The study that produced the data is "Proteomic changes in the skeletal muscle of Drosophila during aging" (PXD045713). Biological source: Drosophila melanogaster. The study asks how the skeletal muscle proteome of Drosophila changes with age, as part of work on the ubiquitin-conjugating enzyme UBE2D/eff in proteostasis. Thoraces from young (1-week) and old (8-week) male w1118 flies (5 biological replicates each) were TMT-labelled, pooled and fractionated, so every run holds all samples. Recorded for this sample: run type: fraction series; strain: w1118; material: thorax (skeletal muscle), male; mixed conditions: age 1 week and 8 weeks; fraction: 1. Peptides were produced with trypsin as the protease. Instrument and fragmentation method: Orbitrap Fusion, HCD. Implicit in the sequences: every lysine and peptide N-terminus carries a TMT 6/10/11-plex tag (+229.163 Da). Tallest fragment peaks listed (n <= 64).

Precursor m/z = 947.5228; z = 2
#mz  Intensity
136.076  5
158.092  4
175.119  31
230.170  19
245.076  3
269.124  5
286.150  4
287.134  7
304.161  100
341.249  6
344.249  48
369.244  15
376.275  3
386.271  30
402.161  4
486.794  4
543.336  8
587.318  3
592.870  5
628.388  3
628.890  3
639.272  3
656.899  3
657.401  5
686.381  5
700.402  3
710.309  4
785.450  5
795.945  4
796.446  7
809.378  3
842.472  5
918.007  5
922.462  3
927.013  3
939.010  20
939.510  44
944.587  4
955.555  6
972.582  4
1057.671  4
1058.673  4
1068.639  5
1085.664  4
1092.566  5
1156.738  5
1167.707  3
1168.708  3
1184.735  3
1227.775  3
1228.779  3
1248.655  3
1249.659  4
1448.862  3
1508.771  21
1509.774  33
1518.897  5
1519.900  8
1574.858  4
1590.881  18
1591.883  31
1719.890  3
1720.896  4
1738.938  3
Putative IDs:
  RPYGVGLLVAGYDER	99%
Modifications: only the fixed ones; Calculated mass: 1893.0311 Da; Error: -0.0 ppm; Intensity explained: 81%; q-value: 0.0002; Protein: Proteasome subunit alpha type-1 (Prosalpha6, P12881); Location: 126-140; Protein's organism: Drosophila melanogaster; Order not fixed by the main ion series: P2-Y3, G4-V5, G6-L7, Y12-D13
Identified fragments: Imm-Y 136.076 | y1-NH3 158.092 | y1 175.119 | tag ion 230.170 | internal DE 245.076 | y2-H2O 286.150 | y2-NH3 287.134 | y2 304.161 | b1 386.271 | y3-NH3 402.161 | b7 2+ 486.794 | b8 2+ 543.336 | y11-H2O 2+ 587.318 | b9 2+ 592.870 | b10 2+ 628.388 | b10 2+ iso1 628.890 | y5 639.272 | b11 2+ 656.899 | b11 2+ iso1 657.401 | b4-NH3 686.381 | y6 710.309 | b5-NH3 785.450 | b13 2+ 795.945 | b13 2+ iso1 796.446 | y7 809.378 | b6-NH3 842.472 | y8 922.462 | precursor-NH3 2+ 939.010 | precursor-NH3 2+ iso1 939.510 | a7 944.587 | b7-NH3 955.555 | b7 972.582 | a8 1057.671 | a8 iso1 1058.673 | b8-NH3 1068.639 | b8 1085.664 | y10 1092.566 | a9 1156.738 | b9-NH3 1167.707 | b9-NH3 iso1 1168.708 | b9 1184.735 | y12 1248.655 | y12 iso1 1249.659 | y14 1508.771 | y14 iso1 1509.774 | b13 1590.881 | b13 iso1 1591.883